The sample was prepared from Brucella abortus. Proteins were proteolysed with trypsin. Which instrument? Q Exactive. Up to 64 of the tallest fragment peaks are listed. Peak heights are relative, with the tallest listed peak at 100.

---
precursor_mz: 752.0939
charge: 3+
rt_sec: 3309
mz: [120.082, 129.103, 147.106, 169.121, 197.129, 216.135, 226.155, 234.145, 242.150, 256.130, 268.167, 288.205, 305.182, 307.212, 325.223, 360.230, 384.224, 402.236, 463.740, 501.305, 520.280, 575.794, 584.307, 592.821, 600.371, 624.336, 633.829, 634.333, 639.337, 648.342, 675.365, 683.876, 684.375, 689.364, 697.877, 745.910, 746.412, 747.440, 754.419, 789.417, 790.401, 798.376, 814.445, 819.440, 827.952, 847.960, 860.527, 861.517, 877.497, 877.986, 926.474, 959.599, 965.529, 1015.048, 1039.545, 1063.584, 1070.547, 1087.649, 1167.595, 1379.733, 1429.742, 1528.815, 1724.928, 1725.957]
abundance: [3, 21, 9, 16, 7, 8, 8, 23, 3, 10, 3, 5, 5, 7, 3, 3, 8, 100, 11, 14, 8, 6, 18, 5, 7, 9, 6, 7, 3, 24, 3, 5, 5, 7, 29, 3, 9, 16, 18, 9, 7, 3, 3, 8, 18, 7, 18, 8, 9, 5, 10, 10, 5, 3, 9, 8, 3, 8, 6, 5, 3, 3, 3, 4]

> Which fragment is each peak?
y2: 234.145
y3: 305.182
y4: 402.236
y5: 501.305
y6: 600.371
y7: 747.440
y8: 860.527
y9: 959.599
y10: 1087.649
y17++: 965.529
y18++: 1015.048
y19++: 1063.584
b2: 226.155
b3: 325.223
b7: 789.417
b8: 926.474
b8++: 463.740
b9: 1039.545
b9++: 520.280
b10++: 584.307
b11++: 648.342
b12++: 697.877
b13++: 754.419
b14++: 827.952
b15++: 877.497
y1-H2O: 129.103
y2-H2O: 216.135
y4-H2O: 384.224
y5-H2O++: 242.150
b3-H2O: 307.212
b10-NH3++: 575.794
b11-H2O++: 639.337
b12-NH3++: 689.364
b13-NH3++: 745.910
b14-NH3++: 819.440
parent-NH3+++: 746.412
internal-PV: 197.129
internal-PAS: 256.130
internal-PVA: 268.167
internal-VIF: 360.230
F immonium: 120.082

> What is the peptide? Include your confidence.
  KPVATEYHLQQVIFVVPASK 0.99

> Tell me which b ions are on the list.
b2, b3, b7, b8, b9, b10, b11, b12, b13, b14 and b15.

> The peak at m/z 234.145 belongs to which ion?
m/z 234.145 is labelled y2, which refers to the last 2 residues (SK), charge 1+.